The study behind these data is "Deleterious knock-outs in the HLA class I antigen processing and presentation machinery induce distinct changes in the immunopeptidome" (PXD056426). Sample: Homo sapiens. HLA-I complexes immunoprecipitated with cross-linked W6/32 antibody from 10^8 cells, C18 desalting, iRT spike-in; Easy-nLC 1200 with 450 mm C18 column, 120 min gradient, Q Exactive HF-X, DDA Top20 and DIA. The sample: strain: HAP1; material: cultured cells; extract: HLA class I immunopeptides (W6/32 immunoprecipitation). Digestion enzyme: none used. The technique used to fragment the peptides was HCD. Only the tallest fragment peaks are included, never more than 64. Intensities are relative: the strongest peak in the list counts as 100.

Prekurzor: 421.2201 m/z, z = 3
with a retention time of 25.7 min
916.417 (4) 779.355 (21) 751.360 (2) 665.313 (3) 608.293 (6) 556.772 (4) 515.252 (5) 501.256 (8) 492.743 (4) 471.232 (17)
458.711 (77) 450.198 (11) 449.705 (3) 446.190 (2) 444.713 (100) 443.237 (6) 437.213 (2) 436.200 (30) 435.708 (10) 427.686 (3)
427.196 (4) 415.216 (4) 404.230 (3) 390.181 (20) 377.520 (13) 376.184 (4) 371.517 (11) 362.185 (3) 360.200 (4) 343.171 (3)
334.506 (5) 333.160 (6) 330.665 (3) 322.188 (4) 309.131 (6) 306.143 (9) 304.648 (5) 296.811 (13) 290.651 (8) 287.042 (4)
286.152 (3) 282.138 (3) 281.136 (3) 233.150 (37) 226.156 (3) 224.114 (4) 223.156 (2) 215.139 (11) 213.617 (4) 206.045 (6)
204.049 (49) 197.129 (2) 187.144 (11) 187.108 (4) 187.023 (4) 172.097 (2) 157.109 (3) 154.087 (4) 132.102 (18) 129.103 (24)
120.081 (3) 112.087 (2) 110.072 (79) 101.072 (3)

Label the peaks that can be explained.
132.102 -> y1, 233.150 -> y2, 286.152 -> b2, 343.171 -> b3, 471.232 -> b4, 608.293 -> b5, 304.648 -> b5++, 665.313 -> b6, 333.160 -> b6++, 779.355 -> b7, 390.181 -> b7++, 916.417 -> b8, 458.711 -> b8++, 515.252 -> b9++, 215.139 -> y2-H2O, 449.705 -> b8-H2O++, 450.198 -> b8-NH3++, 556.772 -> b10-H2O++, 443.237 -> a4, 751.360 -> a7, 415.216 -> parent-H2O+++, 309.131 -> internal HGN, 446.190 -> internal HGNH, 101.072 -> imm. Q, 110.072 -> imm. H, 112.087 -> imm. R-NH3

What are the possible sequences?
REGQHGNHITL
Chance of being right: 0.99